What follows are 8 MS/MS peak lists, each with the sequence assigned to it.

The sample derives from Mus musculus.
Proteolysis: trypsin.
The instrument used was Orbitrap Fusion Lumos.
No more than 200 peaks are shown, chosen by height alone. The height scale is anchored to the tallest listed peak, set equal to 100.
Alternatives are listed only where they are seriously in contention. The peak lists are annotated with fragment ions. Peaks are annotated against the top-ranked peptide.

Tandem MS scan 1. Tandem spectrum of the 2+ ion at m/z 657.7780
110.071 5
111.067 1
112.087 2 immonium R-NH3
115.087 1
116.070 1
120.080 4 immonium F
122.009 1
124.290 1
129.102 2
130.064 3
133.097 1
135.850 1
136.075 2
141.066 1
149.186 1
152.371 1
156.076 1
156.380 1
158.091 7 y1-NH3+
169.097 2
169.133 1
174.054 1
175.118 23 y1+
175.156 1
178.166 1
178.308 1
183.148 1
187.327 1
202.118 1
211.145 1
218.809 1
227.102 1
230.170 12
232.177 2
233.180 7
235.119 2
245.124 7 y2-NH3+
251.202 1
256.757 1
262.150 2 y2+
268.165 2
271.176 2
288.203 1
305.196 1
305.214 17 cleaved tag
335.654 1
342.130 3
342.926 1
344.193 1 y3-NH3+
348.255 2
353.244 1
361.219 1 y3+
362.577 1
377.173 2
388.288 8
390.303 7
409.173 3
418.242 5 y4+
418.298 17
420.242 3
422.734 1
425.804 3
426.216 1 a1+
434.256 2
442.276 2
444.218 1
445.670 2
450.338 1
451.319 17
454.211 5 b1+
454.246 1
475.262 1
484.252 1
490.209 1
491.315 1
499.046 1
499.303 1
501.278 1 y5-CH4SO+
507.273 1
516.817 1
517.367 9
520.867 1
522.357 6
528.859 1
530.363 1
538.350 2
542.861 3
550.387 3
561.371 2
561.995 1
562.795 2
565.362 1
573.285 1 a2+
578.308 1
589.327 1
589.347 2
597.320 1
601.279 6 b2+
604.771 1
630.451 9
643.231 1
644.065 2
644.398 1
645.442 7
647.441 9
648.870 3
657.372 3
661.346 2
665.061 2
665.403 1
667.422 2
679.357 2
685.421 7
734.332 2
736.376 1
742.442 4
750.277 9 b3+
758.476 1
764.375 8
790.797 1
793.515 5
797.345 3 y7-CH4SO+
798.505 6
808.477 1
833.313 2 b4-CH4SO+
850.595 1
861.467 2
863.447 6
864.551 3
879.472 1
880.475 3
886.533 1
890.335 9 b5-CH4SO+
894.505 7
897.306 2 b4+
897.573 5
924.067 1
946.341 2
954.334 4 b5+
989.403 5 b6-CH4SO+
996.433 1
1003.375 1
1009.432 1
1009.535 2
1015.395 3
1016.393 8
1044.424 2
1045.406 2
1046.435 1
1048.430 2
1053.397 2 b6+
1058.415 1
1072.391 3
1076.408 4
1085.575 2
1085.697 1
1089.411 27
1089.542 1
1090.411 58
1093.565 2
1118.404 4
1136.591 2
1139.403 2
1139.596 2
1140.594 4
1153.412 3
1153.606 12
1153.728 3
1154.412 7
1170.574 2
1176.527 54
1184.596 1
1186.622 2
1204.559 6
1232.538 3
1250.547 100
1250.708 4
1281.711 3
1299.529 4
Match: [+304.2071]-C[+45.9877]FC[+45.9877]M[+15.9949]GVSR - fairly confident

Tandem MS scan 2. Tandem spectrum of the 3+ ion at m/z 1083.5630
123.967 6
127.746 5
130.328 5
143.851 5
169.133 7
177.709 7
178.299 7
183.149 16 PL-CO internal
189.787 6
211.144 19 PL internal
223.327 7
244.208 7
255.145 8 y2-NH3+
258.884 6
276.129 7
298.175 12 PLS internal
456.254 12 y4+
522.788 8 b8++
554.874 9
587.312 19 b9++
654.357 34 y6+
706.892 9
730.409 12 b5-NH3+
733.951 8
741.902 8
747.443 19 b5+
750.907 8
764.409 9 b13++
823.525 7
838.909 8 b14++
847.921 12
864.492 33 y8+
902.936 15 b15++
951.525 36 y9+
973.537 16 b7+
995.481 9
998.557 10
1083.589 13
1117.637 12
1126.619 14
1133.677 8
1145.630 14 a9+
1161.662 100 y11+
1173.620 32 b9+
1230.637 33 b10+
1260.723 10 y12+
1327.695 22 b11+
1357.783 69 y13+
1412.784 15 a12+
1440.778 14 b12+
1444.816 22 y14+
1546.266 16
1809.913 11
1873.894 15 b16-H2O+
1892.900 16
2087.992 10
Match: [+304.2071]-RASGAPEAEGPLSC[+45.9877]QSPVPISPLPTPSPR - fairly confident

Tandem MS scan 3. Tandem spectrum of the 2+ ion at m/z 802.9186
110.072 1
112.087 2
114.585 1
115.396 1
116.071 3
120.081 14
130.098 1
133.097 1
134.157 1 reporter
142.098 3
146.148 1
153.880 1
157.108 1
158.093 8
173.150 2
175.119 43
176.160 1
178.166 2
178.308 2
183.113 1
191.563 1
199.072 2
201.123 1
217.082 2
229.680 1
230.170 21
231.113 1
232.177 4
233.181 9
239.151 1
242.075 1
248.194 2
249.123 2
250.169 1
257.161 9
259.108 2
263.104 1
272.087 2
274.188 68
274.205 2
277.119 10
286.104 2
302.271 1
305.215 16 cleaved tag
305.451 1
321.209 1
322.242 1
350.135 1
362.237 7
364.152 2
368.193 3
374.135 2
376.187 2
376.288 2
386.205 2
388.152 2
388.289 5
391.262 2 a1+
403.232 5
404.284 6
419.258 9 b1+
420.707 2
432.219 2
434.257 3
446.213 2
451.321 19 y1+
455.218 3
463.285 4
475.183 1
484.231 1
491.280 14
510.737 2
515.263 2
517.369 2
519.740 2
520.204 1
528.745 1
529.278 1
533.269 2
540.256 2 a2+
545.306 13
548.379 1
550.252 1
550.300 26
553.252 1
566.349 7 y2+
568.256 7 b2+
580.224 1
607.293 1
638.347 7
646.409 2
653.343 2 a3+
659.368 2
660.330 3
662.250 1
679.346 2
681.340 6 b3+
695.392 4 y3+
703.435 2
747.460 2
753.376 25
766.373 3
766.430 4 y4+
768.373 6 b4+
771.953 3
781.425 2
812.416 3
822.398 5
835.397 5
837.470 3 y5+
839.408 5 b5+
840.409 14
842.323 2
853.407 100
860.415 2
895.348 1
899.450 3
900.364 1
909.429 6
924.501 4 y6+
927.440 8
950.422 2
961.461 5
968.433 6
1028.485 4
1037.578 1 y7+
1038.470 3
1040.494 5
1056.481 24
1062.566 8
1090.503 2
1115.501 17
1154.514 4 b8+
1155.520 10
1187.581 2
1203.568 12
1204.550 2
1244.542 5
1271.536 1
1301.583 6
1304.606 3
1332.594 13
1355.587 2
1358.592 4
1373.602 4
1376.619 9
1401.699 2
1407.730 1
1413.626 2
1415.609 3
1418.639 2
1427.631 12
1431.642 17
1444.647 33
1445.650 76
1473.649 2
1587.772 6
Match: [+304.2071]-NC[+45.9877]LSAAEDK[+304.2071] - fairly confident

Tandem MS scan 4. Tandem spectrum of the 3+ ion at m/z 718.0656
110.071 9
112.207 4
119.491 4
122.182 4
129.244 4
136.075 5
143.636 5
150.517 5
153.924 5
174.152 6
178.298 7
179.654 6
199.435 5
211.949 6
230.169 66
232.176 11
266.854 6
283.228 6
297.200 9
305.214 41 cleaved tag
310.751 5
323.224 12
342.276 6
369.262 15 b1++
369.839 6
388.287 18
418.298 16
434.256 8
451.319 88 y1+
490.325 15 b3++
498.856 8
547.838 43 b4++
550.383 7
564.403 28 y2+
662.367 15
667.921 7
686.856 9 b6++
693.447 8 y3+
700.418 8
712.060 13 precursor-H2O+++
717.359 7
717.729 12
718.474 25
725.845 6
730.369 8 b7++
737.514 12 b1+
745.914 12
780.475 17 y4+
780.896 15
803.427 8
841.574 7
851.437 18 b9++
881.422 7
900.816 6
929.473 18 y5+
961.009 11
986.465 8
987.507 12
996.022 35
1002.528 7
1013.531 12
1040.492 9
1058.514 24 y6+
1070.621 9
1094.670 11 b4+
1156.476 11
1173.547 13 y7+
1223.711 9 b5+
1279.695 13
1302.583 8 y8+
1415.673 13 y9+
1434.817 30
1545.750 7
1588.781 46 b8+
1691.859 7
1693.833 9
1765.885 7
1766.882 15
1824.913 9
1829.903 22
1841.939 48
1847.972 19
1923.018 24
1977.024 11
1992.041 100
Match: [+304.2071]-K[+304.2071]LEDEC[+45.9877]SELK[+304.2071] - fairly confident

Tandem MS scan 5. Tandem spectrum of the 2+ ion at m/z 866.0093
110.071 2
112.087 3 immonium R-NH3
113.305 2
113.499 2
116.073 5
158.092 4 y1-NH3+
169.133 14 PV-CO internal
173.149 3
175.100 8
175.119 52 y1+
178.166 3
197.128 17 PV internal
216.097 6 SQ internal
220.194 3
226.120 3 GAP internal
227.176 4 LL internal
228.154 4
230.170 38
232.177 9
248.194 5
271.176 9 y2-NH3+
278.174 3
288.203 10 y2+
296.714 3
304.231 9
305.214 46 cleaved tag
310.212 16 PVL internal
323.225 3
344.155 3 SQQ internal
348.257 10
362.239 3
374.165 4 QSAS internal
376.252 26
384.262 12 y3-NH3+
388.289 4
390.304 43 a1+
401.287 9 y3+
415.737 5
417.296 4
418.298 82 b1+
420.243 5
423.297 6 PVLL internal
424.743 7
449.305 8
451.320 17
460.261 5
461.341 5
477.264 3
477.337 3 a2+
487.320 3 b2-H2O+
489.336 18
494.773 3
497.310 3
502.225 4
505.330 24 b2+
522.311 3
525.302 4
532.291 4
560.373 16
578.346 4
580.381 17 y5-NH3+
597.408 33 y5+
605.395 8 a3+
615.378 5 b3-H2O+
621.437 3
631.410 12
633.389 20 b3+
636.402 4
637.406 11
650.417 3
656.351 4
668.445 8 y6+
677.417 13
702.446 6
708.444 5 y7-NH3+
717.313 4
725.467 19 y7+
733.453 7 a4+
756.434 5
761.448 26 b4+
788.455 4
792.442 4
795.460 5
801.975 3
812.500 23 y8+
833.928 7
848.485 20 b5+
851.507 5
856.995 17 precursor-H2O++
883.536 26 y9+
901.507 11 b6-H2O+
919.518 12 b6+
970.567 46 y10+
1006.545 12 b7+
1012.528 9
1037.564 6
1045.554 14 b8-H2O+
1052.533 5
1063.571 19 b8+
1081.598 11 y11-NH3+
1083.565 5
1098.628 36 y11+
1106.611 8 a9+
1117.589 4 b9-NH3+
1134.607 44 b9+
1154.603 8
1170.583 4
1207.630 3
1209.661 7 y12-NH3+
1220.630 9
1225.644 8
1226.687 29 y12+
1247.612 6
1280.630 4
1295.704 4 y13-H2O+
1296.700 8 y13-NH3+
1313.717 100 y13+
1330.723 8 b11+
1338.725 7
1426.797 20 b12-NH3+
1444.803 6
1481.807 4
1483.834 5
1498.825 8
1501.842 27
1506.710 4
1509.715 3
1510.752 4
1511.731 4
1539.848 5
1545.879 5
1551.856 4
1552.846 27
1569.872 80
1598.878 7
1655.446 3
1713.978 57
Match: [+304.2071]-LSQQSASGAPVLLR - confident

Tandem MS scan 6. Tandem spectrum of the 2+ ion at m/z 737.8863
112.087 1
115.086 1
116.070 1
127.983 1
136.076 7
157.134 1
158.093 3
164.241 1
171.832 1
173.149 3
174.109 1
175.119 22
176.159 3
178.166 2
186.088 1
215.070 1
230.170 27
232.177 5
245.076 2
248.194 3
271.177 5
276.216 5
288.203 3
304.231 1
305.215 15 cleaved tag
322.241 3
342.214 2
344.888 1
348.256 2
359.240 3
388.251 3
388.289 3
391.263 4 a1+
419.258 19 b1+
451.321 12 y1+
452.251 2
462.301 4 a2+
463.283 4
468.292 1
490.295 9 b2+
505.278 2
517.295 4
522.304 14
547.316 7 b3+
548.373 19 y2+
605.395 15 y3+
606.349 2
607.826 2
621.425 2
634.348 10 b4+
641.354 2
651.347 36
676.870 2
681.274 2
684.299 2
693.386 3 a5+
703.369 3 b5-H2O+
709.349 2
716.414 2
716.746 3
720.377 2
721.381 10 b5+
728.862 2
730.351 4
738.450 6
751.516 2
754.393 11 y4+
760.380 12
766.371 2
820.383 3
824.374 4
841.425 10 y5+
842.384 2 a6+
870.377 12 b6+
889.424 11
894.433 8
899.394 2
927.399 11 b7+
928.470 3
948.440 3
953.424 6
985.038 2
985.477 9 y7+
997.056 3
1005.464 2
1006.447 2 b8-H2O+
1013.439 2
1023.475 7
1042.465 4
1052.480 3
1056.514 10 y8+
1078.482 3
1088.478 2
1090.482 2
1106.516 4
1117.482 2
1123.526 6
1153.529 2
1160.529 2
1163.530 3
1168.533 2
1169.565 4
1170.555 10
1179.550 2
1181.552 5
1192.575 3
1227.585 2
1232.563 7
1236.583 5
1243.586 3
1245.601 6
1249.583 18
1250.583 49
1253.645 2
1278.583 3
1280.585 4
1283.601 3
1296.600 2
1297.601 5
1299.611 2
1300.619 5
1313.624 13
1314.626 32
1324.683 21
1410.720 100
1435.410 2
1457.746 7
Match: [+304.2071]-NAGSSC[+45.9877]GPK[+304.2071] - fairly confident

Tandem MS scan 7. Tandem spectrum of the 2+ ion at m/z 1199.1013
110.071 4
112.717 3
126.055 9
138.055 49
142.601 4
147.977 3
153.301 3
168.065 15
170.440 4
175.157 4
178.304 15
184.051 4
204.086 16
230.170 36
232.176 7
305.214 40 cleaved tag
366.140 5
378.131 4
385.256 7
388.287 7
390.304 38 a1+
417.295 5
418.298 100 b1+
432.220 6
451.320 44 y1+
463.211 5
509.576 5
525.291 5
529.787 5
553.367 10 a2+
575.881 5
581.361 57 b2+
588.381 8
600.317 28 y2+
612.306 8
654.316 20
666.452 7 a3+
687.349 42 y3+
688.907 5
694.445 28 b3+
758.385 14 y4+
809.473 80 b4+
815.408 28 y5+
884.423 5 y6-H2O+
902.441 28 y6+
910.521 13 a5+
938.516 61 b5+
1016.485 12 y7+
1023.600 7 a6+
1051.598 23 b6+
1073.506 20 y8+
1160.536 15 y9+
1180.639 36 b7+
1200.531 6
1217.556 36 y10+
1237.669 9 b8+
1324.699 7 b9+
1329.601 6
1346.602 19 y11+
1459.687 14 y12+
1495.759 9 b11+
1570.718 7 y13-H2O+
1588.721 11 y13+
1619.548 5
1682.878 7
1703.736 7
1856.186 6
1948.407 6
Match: [+304.2071]-LYLDELEGSGNSGASC[+45.9877]K[+304.2071] - fairly confident

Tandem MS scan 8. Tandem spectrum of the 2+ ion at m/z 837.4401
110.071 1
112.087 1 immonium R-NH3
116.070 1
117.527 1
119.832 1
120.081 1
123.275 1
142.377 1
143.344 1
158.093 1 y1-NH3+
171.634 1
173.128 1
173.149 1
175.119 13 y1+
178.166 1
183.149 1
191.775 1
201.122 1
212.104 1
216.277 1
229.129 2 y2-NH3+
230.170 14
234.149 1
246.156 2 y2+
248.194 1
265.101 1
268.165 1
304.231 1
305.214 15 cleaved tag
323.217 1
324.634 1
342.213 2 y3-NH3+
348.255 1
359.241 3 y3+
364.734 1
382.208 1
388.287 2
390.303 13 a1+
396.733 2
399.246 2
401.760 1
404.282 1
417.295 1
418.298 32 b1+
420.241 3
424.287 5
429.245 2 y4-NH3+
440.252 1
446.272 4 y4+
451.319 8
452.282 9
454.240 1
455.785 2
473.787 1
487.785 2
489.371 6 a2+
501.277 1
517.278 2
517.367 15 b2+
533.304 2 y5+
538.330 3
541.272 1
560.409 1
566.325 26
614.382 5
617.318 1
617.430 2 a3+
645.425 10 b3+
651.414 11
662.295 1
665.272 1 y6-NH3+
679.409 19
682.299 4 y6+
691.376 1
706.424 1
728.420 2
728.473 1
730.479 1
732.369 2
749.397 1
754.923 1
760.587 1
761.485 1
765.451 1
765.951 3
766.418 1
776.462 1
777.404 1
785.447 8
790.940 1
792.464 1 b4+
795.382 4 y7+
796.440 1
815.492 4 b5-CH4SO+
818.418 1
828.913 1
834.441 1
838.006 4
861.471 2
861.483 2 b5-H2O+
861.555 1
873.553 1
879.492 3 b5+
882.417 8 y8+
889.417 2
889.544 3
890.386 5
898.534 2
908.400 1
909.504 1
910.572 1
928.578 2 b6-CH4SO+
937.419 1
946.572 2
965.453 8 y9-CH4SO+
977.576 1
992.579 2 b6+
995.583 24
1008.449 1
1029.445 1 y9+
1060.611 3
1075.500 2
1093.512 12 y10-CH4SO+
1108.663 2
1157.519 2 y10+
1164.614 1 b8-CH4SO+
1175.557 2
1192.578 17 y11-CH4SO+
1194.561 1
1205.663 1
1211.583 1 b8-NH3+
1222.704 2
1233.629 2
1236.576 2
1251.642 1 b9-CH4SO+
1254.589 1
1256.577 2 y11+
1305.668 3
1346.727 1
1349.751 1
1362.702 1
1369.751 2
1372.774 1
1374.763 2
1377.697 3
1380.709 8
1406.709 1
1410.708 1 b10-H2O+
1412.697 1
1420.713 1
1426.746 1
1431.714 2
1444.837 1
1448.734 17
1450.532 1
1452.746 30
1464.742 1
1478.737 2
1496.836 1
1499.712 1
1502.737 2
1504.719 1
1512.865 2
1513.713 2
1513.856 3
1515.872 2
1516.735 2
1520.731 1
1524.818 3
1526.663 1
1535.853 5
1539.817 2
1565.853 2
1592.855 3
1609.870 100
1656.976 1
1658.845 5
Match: [+304.2071]-LVQM[+15.9949]SIC[+45.9877]SSLAR - fairly confident